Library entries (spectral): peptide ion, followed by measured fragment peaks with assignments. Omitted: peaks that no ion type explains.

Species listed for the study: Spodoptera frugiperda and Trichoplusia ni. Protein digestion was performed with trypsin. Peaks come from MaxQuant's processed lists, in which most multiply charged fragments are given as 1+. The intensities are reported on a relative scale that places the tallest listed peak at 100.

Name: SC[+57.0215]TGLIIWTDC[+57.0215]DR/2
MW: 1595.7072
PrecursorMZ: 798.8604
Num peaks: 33
133.043 8 imm C(cam)
143.118 5 internal GL-CO
158.093 7 y1-NH3
159.077 6 internal TG
171.113 6 internal GL
175.119 65 y1
199.180 9 internal LI-CO
220.075 7 a2
227.176 7 internal LI
248.070 25 b2
254.150 7 internal TGL-H2O
272.160 17 internal TGL
284.196 5 internal GLI
319.108 5 internal C[+57.0215]TG
385.247 7 internal TGLI
388.129 23 b4-H2O
406.142 12 b4
450.177 39 y3
474.205 5 y7-H2O 2+
491.230 15 a5
501.213 16 b5-H2O
519.225 14 b5
565.202 10 y4
614.296 6 b6-H2O
632.301 5 b6
666.251 30 y5
835.306 5 y6-NH3
852.329 76 y6
965.414 100 y7
1078.498 62 y8
1191.583 6 y9
1248.607 28 y10
1349.652 24 y11
Conf.: near certain, 99%